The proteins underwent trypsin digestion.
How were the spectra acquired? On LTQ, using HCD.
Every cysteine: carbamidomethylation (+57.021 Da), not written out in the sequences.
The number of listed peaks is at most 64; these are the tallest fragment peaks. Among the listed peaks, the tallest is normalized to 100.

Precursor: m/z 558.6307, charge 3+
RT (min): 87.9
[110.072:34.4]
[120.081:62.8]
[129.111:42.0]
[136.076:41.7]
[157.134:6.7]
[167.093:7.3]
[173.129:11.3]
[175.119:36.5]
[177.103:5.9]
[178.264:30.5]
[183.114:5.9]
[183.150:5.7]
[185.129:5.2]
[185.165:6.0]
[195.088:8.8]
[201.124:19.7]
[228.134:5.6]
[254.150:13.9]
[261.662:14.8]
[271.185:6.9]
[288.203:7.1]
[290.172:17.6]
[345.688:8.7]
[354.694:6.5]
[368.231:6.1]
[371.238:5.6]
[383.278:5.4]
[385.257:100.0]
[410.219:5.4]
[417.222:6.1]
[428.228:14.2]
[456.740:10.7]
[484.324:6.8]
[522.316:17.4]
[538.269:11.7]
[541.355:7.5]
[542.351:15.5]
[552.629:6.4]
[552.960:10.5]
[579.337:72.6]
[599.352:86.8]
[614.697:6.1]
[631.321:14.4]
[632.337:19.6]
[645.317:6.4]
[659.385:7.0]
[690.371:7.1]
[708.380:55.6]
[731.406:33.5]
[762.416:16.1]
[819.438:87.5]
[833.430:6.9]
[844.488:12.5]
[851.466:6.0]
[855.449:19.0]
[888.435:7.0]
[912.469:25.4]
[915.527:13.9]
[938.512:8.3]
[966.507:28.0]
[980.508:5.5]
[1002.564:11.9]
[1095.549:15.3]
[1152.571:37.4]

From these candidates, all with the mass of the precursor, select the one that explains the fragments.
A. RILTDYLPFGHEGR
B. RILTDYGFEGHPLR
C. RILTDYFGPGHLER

Candidate B.

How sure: very high, 99%
Marked peaks:
110.072,immonium H
120.081,immonium F
136.076,immonium Y
167.093,int GH-CO
175.119,y1
195.088,int GH
261.662,y4²⁺
288.203,y2
290.172,y5²⁺
345.688,y6-H2O²⁺
354.694,y6²⁺
368.231,y3-NH3
383.278,b3
385.257,y3
410.219,b7²⁺
428.228,y7²⁺
456.740,y8²⁺
484.324,b4
522.316,y4
538.269,y9²⁺
552.629,precursor-H2O³⁺
552.960,precursor-NH3³⁺
579.337,y5
599.352,b5
645.317,b11²⁺
690.371,y6-H2O
708.380,y6
762.416,b6
819.438,b7
855.449,y7
912.469,y8
938.512,a8
966.507,b8
1095.549,b9
1152.571,b10